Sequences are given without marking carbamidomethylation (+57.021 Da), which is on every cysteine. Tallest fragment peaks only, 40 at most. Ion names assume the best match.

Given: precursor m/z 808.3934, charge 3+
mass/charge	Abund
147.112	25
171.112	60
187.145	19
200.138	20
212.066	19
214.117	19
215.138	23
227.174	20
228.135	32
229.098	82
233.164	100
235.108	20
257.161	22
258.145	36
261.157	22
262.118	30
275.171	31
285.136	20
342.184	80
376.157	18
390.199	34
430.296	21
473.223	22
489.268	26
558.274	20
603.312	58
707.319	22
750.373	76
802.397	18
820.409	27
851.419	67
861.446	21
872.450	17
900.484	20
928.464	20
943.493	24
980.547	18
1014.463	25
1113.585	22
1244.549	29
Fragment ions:
147.11	y1
275.17	y2
390.20	y3
489.27	y4
603.31	y5
750.37	y6
851.42	y7
1244.55	y10
802.40	y13++
261.16	b2
820.41	b7
257.16	y2-H2O
258.15	y2-NH3
233.16	a2
214.12	internal NV
229.10	internal PM
235.11	internal SF
262.12	internal FN
342.18	internal LPM
473.22	internal PMLM
Proposed sequence: FLPMLMSFLVDDYTFNVDQK
Confidence in the match: 99%
Modifications: none; Elemental formula: C113H167N23O32S2; Monoisotopic mass: 2422.1589 Da; Precursor mass error: -0.2 ppm; Matched intensity: 64%; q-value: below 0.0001; Taxon: Homo sapiens; Measured neutral mass: 2422.158 Da; Residues whose order the peaks leave open: F1-L2, P3-S7, F8-V10, D11-Y13

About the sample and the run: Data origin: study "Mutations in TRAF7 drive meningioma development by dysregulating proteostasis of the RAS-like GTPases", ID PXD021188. This one is from Homo sapiens. Recorded for this sample: material: primary meningeal cells; extract: tryptic digest, total proteome. Proteins were proteolysed with trypsin. For these measurements the instrument was Q Exactive HF.